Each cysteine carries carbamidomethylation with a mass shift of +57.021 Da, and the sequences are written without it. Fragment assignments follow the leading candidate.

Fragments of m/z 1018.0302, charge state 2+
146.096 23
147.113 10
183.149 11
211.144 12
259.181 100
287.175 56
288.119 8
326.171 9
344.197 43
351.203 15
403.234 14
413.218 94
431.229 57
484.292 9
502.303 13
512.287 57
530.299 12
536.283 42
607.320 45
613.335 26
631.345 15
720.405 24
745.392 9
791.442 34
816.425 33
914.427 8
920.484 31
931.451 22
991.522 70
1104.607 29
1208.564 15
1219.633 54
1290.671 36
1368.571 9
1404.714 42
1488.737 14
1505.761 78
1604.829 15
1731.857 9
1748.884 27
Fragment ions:
147.113  y1+
259.181  a2+
287.175  b2+
344.197  b3+
351.203  y3+
403.234  a4+
413.218  b4-H2O+
431.229  b4+
502.303  a5+
512.287  b5-H2O+
530.299  b5+
536.283  y5+
607.320  y6+
613.335  b6-H2O+
631.345  b6+
720.405  y7+
745.392  b7+
791.442  y8+
816.425  b8+
914.427  b9-NH3+
920.484  y9+
931.451  b9+
991.522  y10+
1104.607  y11+
1219.633  y12+
1290.671  y13+
1404.714  y14+
1488.737  y15-NH3+
1505.761  y15+
1604.829  y16+
1731.857  y18-NH3+
1748.884  y18+
Potential peptides:
1. (+26.02)-LFGSVTNADIAEALAGQGFK: 0.75
Neutral mass: 2034.046 Da

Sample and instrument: Derived from Cupriavidus necator H16. Digestion enzyme: trypsin. MS instrument: Q Exactive HF | fragmentation: HCD.